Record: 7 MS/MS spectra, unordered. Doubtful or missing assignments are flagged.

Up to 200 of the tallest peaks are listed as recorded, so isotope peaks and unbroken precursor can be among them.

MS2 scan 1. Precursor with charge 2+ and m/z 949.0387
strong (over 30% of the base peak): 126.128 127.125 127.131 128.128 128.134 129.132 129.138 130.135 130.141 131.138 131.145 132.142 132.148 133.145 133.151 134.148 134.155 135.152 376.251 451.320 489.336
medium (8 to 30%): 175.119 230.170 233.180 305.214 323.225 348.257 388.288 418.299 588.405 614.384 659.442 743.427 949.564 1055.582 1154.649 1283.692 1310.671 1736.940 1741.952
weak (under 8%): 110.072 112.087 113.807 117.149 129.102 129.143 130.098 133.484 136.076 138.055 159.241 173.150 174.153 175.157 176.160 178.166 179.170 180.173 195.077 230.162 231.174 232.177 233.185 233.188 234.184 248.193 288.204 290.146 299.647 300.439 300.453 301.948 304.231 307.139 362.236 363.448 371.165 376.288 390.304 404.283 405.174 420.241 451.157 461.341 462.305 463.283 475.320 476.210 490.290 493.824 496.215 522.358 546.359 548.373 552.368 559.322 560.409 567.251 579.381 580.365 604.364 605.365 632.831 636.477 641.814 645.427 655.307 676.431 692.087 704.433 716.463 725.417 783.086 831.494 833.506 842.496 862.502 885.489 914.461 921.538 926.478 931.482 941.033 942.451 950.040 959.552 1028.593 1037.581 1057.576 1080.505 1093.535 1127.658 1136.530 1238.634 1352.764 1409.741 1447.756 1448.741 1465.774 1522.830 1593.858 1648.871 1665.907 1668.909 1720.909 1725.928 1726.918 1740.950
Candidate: [TMTpro]-AIVAGD[Dehydrated]QNVEYK[TMTpro]
Confidence: tentative, 40%
Peak identities: y1 at 451.320, y2 at 614.384, y3 at 743.427, y4 at 842.496, y8 at 1238.634, b1 at 376.251, b2 at 489.336, b3 at 588.405, b4 at 659.442, b5 at 716.463, b8 at 1055.582, b9 at 1154.649, b10 at 1283.692, y3-H2O at 725.417, a1 at 348.257, a2 at 461.341, a3 at 560.409, imm. Y at 136.076, tag ion at 305.214, tag reporter at 126.128, tag reporter at 127.125, tag reporter at 127.131, tag reporter at 128.128, tag reporter at 128.134, tag reporter at 129.132, tag reporter at 129.138, tag reporter at 129.143, tag reporter at 130.135, tag reporter at 130.141, tag reporter at 131.138, tag reporter at 131.145, tag reporter at 132.142, tag reporter at 132.148, tag reporter at 133.145, tag reporter at 133.151, tag reporter at 134.148, tag reporter at 134.155, tag reporter at 135.152

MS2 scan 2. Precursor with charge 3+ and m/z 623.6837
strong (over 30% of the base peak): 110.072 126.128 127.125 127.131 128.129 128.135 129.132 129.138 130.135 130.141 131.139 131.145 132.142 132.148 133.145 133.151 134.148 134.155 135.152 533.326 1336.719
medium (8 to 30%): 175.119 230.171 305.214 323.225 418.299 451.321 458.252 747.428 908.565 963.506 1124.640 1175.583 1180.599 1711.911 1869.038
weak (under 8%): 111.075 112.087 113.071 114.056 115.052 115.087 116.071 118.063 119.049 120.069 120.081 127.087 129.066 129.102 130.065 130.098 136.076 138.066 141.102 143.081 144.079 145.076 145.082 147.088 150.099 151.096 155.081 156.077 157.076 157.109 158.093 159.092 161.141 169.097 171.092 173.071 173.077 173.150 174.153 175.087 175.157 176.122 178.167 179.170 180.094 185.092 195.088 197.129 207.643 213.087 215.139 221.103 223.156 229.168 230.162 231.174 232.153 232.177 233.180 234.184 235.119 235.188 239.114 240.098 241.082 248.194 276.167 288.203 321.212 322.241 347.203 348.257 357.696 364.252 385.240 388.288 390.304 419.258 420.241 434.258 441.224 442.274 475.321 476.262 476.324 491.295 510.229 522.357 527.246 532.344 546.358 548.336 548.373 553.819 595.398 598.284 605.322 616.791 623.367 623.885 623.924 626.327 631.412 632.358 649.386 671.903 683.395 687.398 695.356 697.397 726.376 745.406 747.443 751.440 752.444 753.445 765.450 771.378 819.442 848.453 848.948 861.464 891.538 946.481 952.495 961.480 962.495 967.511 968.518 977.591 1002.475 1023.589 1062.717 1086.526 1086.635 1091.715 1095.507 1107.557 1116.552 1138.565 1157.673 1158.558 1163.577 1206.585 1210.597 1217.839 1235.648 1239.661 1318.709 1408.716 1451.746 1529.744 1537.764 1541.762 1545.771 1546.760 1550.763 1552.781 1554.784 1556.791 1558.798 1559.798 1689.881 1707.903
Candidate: [TMTpro]-LDPDTDK[TMTpro]W[Oxidation]VR
Confidence: fair, 75%
Peak identities: y1 at 175.119, y3 at 476.262, y4 at 908.565, y5 at 1023.589, y6 at 1124.640, y7 at 1239.661, y8 at 1336.719, y9 at 1451.746, y9²⁺ at 726.376, b1 at 418.299, b2 at 533.326, b4 at 745.406, b6 at 961.480, b7²⁺ at 697.397, y1-H2O at 157.109, y1-NH3 at 158.093, y3-H2O at 458.252, y4-NH3 at 891.538, y6-H2O²⁺ at 553.819, y8-H2O at 1318.709, a1 at 390.304, prec at 1869.038, int TDK[TMTpro] at 649.386, int PDTDK[TMTpro] at 861.464, imm. R-NH3 at 112.087, imm. W at 159.092, tag ion at 305.214, tag reporter at 126.128, tag reporter at 127.125, tag reporter at 127.131, tag reporter at 128.129, tag reporter at 128.135, tag reporter at 129.132, tag reporter at 129.138, tag reporter at 130.135, tag reporter at 130.141, tag reporter at 131.139, tag reporter at 131.145, tag reporter at 132.142, tag reporter at 132.148, tag reporter at 133.145, tag reporter at 133.151, tag reporter at 134.148, tag reporter at 134.155, tag reporter at 135.152, y1 isotope at 176.122

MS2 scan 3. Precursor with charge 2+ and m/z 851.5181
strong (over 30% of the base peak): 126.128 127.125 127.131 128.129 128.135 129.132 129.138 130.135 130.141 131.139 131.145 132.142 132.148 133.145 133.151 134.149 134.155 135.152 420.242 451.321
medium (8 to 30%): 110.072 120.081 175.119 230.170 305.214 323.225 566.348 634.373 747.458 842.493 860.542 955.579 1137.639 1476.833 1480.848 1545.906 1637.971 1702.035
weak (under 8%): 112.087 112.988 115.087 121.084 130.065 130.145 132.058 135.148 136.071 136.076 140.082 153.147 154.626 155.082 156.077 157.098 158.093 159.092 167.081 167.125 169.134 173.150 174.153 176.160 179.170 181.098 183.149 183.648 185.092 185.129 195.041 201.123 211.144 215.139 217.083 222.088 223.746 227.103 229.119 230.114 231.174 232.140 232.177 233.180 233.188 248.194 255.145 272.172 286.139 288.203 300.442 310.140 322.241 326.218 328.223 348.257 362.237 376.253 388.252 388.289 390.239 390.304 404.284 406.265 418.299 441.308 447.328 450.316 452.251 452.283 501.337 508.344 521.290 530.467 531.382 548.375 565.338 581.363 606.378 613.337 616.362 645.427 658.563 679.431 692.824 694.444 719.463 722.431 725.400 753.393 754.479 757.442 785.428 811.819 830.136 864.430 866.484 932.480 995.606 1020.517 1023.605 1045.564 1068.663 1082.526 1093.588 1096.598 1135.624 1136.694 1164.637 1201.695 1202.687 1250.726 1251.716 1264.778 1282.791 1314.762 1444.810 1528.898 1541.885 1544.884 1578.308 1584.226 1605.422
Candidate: [TMTpro]-N[Deamidated]TLIIYLDK[TMTpro]
Confidence: firm, 99%
Peak identities: y1 at 451.321, y2 at 566.348, y3 at 679.431, y4 at 842.493, y5 at 955.579, y6 at 1068.663, y8 at 1282.791, b1 at 420.242, b2 at 521.290, b3 at 634.373, b4 at 747.458, b5 at 860.542, b6 at 1023.605, b7 at 1136.694, b8 at 1251.716, y8-H2O at 1264.778, b3-H2O at 616.362, a3 at 606.378, a4 at 719.463, a6 at 995.606, prec at 1702.035, int TLI at 328.223, int IIY at 390.239, int TLII at 441.308, imm. Y at 136.076, tag ion at 305.214, tag reporter at 126.128, tag reporter at 127.125, tag reporter at 127.131, tag reporter at 128.129, tag reporter at 128.135, tag reporter at 129.132, tag reporter at 129.138, tag reporter at 130.135, tag reporter at 130.141, tag reporter at 130.145, tag reporter at 131.139, tag reporter at 131.145, tag reporter at 132.142, tag reporter at 132.148, tag reporter at 133.145, tag reporter at 133.151, tag reporter at 134.149, tag reporter at 134.155, tag reporter at 135.148, tag reporter at 135.152

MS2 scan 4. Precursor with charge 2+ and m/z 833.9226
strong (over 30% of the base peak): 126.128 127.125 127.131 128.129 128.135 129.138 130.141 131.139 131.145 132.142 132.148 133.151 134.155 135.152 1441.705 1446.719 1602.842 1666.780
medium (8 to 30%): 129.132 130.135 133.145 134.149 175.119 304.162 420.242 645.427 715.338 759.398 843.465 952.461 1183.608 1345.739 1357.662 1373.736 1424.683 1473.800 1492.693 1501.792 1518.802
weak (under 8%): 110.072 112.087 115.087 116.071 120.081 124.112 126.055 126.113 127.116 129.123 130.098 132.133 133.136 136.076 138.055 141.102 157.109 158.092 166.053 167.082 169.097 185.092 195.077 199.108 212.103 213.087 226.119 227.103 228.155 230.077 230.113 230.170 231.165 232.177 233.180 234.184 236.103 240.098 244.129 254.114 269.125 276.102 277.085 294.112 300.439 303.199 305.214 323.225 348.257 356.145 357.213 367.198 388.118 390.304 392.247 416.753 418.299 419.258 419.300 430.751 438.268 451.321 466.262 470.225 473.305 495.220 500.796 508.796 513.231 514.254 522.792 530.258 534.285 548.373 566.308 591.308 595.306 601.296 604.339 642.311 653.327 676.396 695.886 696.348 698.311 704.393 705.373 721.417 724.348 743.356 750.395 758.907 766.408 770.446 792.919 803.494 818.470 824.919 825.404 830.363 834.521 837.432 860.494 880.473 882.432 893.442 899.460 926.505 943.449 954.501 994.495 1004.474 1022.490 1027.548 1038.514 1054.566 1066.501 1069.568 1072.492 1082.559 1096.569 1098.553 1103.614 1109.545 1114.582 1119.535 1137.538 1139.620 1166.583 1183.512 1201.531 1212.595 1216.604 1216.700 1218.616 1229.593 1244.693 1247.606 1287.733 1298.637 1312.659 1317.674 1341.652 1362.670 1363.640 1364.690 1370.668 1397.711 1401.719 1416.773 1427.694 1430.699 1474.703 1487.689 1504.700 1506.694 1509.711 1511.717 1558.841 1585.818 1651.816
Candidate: [TMTpro]-DNGIRPSSLEQM[Oxidation]
Confidence: good, 90%
Peak identities: y1 at 166.053, y2 at 294.112, y11 at 1247.606, b1 at 420.242, b2 at 534.285, b3 at 591.308, b4 at 704.393, b5 at 860.494, b7²⁺ at 522.792, b8²⁺ at 566.308, b9 at 1244.693, b10 at 1373.736, b11 at 1501.792, y2-CH4SO at 230.113, y2-H2O at 276.102, y2-NH3 at 277.085, y7-CH4SO at 743.356, y8-CH4SO at 899.460, y9-NH3²⁺ at 530.258, y10-CH4SO at 1069.568, y11-CH4SO at 1183.608, y11-H2O at 1229.593, b5-NH3 at 843.465, b7-NH3 at 1027.548, b8-NH3 at 1114.582, a1 at 392.247, a4 at 676.396, a9 at 1216.700, a10 at 1345.739, a11 at 1473.800, prec-H2O²⁺ at 824.919, prec-NH3²⁺ at 825.404, imm. R-NH3 at 112.087, tag ion at 305.214, tag reporter at 126.128, tag reporter at 127.125, tag reporter at 127.131, tag reporter at 128.129, tag reporter at 128.135, tag reporter at 129.132, tag reporter at 129.138, tag reporter at 130.135, tag reporter at 130.141, tag reporter at 131.139, tag reporter at 131.145, tag reporter at 132.133, tag reporter at 132.142, tag reporter at 132.148, tag reporter at 133.136, tag reporter at 133.145, tag reporter at 133.151, tag reporter at 134.149, tag reporter at 134.155, tag reporter at 135.152

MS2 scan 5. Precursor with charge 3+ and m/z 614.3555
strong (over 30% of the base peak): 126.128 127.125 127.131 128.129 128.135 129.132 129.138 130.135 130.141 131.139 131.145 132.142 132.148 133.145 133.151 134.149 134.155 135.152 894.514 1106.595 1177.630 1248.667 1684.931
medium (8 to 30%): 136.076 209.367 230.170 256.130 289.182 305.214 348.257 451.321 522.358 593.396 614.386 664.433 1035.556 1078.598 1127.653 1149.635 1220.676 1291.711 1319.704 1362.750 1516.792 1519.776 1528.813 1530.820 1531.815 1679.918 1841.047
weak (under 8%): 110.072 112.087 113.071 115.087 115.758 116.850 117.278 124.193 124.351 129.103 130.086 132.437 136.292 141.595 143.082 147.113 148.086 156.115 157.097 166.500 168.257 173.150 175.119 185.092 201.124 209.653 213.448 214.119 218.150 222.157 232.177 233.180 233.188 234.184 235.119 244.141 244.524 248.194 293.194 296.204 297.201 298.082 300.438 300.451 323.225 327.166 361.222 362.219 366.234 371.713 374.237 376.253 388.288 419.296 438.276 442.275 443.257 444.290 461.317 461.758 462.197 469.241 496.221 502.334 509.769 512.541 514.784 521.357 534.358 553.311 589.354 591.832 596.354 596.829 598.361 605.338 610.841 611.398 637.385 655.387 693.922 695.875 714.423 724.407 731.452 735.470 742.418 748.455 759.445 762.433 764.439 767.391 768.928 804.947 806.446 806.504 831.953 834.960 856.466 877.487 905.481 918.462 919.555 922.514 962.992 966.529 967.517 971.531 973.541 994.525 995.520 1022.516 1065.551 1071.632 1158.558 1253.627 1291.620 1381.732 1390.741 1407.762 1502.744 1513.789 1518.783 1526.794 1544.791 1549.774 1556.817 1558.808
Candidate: [TMTpro]-RPGGSYP[Oxidation]AAAAAK[TMTpro]
Confidence: good, 90%
Peak identities: y1 at 451.321, y2 at 522.358, y3 at 593.396, y3²⁺ at 297.201, y4 at 664.433, y5 at 735.470, y6 at 806.504, y7 at 919.555, b1 at 461.317, b5 at 759.445, b6 at 922.514, b6²⁺ at 461.758, b7 at 1035.556, b8 at 1106.595, b9 at 1177.630, b10 at 1248.667, b11 at 1319.704, b12 at 1390.741, b12²⁺ at 695.875, b3-NH3 at 598.361, b4-NH3 at 655.387, b5-NH3 at 742.418, b5-NH3²⁺ at 371.713, b6-NH3 at 905.481, b7-NH3²⁺ at 509.769, a5 at 731.452, a6 at 894.514, a8 at 1078.598, a9 at 1149.635, a10 at 1220.676, a11 at 1291.711, a12 at 1362.750, prec at 1841.047, int AAA at 214.119, int P[Oxidation]AA at 256.130, int P[Oxidation]AAA at 327.166, int PGGSY at 462.197, int P[Oxidation]AAAAA at 469.241, imm. R-NH3 at 112.087, imm. Y at 136.076, tag ion at 305.214, tag reporter at 126.128, tag reporter at 127.125, tag reporter at 127.131, tag reporter at 128.129, tag reporter at 128.135, tag reporter at 129.132, tag reporter at 129.138, tag reporter at 130.135, tag reporter at 130.141, tag reporter at 131.139, tag reporter at 131.145, tag reporter at 132.142, tag reporter at 132.148, tag reporter at 133.145, tag reporter at 133.151, tag reporter at 134.149, tag reporter at 134.155, tag reporter at 135.152

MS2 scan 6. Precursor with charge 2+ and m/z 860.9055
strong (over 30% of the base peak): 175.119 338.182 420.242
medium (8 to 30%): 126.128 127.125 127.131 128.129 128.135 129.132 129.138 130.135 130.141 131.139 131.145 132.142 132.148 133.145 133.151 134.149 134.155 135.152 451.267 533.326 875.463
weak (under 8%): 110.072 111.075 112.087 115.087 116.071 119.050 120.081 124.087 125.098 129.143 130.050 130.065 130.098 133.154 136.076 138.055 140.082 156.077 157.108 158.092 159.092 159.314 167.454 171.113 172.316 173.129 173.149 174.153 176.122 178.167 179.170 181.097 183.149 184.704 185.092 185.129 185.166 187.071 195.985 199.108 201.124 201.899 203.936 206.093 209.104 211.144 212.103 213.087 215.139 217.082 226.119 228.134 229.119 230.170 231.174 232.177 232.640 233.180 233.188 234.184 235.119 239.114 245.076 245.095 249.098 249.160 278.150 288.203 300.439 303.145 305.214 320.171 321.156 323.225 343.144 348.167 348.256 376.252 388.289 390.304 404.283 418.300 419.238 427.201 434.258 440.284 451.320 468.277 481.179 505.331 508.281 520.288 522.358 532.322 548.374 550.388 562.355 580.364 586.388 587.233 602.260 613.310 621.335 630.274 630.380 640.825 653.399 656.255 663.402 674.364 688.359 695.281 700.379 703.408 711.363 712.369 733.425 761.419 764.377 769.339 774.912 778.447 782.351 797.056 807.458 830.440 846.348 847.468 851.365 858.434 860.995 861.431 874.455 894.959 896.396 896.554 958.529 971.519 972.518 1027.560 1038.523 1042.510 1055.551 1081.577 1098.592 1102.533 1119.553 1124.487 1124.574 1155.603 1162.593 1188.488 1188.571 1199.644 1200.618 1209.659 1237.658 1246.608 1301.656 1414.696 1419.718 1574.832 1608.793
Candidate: [TMTpro]-DIPMNPM[Oxidation]C[Trioxidation]IYR
Confidence: good, 85%
Peak identities: y1 at 175.119, y2 at 338.182, y3 at 451.267, y4 at 602.260, y6 at 846.348, y9 at 1188.488, b1 at 420.242, b2 at 533.326, b3 at 630.380, b4 at 761.419, b5 at 875.463, b6 at 972.518, b7 at 1119.553, y1-H2O at 157.108, y1-NH3 at 158.092, y2-H2O at 320.171, y2-NH3 at 321.156, y6-CH4SO at 782.351, y7-CH4SO at 896.396, y9-CH4SO at 1124.487, b5-NH3 at 858.434, b7-CH4SO at 1055.551, b7-NH3 at 1102.533, a2 at 505.331, a4 at 733.425, a5 at 847.468, int IP-CO at 183.149, int IP at 211.144, int NP at 212.103, int PM[Oxidation] at 245.095, int PMN at 343.144, int PMNPM[Oxidation] at 587.233, imm. R-NH3 at 112.087, imm. Y at 136.076, tag ion at 305.214, tag reporter at 126.128, tag reporter at 127.125, tag reporter at 127.131, tag reporter at 128.129, tag reporter at 128.135, tag reporter at 129.132, tag reporter at 129.138, tag reporter at 129.143, tag reporter at 130.135, tag reporter at 130.141, tag reporter at 131.139, tag reporter at 131.145, tag reporter at 132.142, tag reporter at 132.148, tag reporter at 133.145, tag reporter at 133.151, tag reporter at 133.154, tag reporter at 134.149, tag reporter at 134.155, tag reporter at 135.152, y1 isotope at 176.122

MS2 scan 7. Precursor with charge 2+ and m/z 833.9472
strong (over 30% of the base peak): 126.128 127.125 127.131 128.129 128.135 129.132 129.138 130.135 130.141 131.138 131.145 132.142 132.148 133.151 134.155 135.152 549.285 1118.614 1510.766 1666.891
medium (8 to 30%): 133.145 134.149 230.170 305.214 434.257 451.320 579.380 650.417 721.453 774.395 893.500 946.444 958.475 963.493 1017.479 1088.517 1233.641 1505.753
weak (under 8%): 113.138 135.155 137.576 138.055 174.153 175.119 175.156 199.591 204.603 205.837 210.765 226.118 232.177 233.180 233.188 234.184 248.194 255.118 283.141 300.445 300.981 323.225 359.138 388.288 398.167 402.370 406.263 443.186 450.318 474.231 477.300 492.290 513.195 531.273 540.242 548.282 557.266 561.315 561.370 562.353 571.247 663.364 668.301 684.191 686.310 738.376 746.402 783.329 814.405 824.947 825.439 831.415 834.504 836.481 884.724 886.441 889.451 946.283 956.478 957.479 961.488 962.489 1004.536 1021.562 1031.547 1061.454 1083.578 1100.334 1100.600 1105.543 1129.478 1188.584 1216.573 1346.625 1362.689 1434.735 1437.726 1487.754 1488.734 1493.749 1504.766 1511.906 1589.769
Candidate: [TMTpro]-EDPQGDAAQK[TMTpro]
Confidence: firm, 99%
Peak identities: y1 at 451.320, y2 at 579.380, y3 at 650.417, y4 at 721.453, y5 at 836.481, y6 at 893.500, y7 at 1021.562, y8 at 1118.614, y9 at 1233.641, b1 at 434.257, b2 at 549.285, b4 at 774.395, b5 at 831.415, b6 at 946.444, b7 at 1017.479, b8 at 1088.517, b9 at 1216.573, y2-H2O at 561.370, y2-NH3 at 562.353, y7-NH3 at 1004.536, y8-H2O at 1100.600, b2-H2O at 531.273, a1 at 406.263, a4 at 746.402, a9 at 1188.584, prec-H2O²⁺ at 824.947, prec at 1666.891, int PQ at 226.118, int PQG at 283.141, int DPQG at 398.167, int PQGDAA at 540.242, tag ion at 305.214, tag reporter at 126.128, tag reporter at 127.125, tag reporter at 127.131, tag reporter at 128.129, tag reporter at 128.135, tag reporter at 129.132, tag reporter at 129.138, tag reporter at 130.135, tag reporter at 130.141, tag reporter at 131.138, tag reporter at 131.145, tag reporter at 132.142, tag reporter at 132.148, tag reporter at 133.145, tag reporter at 133.151, tag reporter at 134.149, tag reporter at 134.155, tag reporter at 135.152, tag reporter at 135.155

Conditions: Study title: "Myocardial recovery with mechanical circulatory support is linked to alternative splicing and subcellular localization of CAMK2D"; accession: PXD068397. The sample derives from Homo sapiens. Digestion of the proteins employed trypsin. Data acquired on Q Exactive HF-X. Processing: isotope clusters collapsed and converted to charge 1; other peaks left as measured.